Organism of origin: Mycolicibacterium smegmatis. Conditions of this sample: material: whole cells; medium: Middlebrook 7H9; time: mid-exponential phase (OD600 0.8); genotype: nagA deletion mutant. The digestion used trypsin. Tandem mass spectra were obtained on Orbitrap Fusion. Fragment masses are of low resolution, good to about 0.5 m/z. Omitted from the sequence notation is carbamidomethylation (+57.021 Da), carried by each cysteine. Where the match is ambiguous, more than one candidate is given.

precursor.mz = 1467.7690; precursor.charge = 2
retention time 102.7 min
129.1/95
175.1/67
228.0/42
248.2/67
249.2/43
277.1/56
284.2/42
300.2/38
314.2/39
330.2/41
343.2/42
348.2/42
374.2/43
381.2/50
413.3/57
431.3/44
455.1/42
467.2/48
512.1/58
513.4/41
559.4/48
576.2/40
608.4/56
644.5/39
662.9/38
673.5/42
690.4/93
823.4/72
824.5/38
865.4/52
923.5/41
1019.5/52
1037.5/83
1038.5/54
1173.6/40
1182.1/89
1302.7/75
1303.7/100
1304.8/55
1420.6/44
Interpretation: ELSIKHDVDPNEVVSVGDEVEALVLTK
Est. probability: 90%
Modifications: none
Explained intensity: 31%
Bond coverage: 6 of 26
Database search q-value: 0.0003
Measured neutral mass: 2933.523 Da
Residues the ladder does not order: E1-S3, I4-D7, V8-D9, P10-V16, G17-E21, A22-L25, T26-K27
Peaks accounted for:
129.1/95 "y1-H2O"
175.1/67 "n/a"
228.0/42 "n/a"
248.2/67 "y2"
249.2/43 "n/a"
277.1/56 "n/a"
284.2/42 "n/a"
300.2/38 "n/a"
314.2/39 "n/a"
330.2/41 "b3"
343.2/42 "n/a"
348.2/42 "n/a"
374.2/43 "n/a"
381.2/50 "n/a"
413.3/57 "n/a"
431.3/44 "n/a"
455.1/42 "n/a"
467.2/48 "n/a"
512.1/58 "n/a"
513.4/41 "n/a"
559.4/48 "n/a"
576.2/40 "n/a"
608.4/56 "n/a"
644.5/39 "y6"
662.9/38 "n/a"
673.5/42 "n/a"
690.4/93 "b6-H2O"
823.4/72 "b7"
824.5/38 "b7 13C"
865.4/52 "n/a"
923.5/41 "n/a"
1019.5/52 "b9-H2O"
1037.5/83 "b9"
1038.5/54 "b9 13C"
1173.6/40 "y11"
1182.1/89 "n/a"
1302.7/75 "n/a"
1303.7/100 "n/a"
1304.8/55 "n/a"
1420.6/44 "n/a"